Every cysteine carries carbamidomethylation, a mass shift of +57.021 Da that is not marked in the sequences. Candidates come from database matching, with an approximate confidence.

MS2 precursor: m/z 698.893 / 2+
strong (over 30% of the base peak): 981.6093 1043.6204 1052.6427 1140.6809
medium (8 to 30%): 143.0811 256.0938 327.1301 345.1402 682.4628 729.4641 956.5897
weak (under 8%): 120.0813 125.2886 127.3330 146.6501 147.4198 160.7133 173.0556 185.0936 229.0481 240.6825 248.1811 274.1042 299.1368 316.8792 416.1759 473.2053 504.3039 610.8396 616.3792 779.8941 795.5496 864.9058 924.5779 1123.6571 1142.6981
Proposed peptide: [Carbamyl]-ETAAGELPLALLR, probability 90%
Mods: carbamylation on the N-terminus
Elemental formula: C61H105N17O20
Theoretical neutral mass: 1395.7722 Da
Matched intensity: 44%
Cleavages seen: 7 of 12
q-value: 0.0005
Precursor neutral mass: 1395.771 Da
Order not shown by the fragments: P8-R13
Fragment ions: 143.0811 int AA, 173.0556 b1, 256.0938 b2-H2O, 274.1042 b2, 327.1301 b3-H2O, 345.1402 b3, 416.1759 b4, 473.2053 b5, 682.4628 y6, 795.5496 y7, 924.5779 y8, 981.6093 y9, 1052.6427 y10

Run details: The study covers Spodoptera frugiperda and Trichoplusia ni. Experimental condition: strain: High Five; material: cells; extract: tryptic peptides, high pH reversed-phase prefractionated; method: MaxQuant Andromeda peak list, HCD FTMS. The sample was digested using trypsin. The software merged each recognised isotope cluster into one peak at charge 1.